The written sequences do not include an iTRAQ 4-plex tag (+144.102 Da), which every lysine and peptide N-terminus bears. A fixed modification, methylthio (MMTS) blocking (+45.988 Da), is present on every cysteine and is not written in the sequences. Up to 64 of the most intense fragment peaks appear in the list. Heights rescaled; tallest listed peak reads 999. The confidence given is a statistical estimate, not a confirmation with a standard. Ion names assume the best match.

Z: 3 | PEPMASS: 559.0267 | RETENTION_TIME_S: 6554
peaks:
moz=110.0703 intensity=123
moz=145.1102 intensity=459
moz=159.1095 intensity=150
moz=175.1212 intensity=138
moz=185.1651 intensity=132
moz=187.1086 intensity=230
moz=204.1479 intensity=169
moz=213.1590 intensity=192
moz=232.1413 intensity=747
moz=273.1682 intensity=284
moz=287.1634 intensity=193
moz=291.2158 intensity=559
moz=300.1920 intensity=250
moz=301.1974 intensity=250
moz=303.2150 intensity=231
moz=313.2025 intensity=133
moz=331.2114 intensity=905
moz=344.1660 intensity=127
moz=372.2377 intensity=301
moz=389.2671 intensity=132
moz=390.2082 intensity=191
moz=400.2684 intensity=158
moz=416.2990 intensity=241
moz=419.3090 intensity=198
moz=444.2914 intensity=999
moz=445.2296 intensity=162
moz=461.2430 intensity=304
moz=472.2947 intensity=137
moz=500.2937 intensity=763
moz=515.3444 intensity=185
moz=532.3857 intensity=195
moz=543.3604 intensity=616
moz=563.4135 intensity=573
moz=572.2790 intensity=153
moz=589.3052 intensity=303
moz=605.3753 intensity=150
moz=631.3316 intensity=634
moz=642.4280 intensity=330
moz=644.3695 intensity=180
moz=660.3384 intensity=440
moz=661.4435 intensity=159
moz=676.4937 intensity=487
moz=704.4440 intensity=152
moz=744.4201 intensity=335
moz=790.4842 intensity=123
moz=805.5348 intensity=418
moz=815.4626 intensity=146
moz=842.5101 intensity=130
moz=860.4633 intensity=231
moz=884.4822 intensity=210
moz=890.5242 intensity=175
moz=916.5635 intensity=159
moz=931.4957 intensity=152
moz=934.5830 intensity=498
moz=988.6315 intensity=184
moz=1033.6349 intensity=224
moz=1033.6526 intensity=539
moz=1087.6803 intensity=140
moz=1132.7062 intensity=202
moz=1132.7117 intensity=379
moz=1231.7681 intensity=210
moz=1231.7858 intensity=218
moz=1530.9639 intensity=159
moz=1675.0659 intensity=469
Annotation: y1 = 291.2158; y2 = 563.4135; y3 = 676.4937; y4 = 805.5348; y5 = 934.5830; y6 = 1033.6526; y7 = 1132.7117; y8 = 1231.7858; b1 = 232.1413; b2 = 331.2114; b3 = 444.2914; b4 = 543.3604; b5 = 642.4280; y5-H2O = 916.5635; b2-H2O = 313.2025; a1 = 204.1479; a2 = 303.2150; a3 = 416.2990; parent = 1675.0659; internal VI-CO = 185.1651; internal VI = 213.1590; internal EELK = 644.3695; cleaved tag = 145.1102
Shortlist:
- SVIVVVEELKK (0.99)
Formula: C69[13C]9H139N16[15N]3O20
Matched intensity: 51%
Backbone bonds with an ion: 10 of 10
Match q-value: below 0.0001
Source protein: Chaperonin GroEL (groEL, B5EN19)
Residues: 123-133
Neutral mass: 1674.058 Da
Residues the ladder does not order: none

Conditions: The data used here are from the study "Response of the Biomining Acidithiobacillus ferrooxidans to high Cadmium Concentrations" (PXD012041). The sample material stems from Acidithiobacillus ferrooxidans ATCC 53993. Proteolysis: trypsin. The peptides were measured on TripleTOF 5600.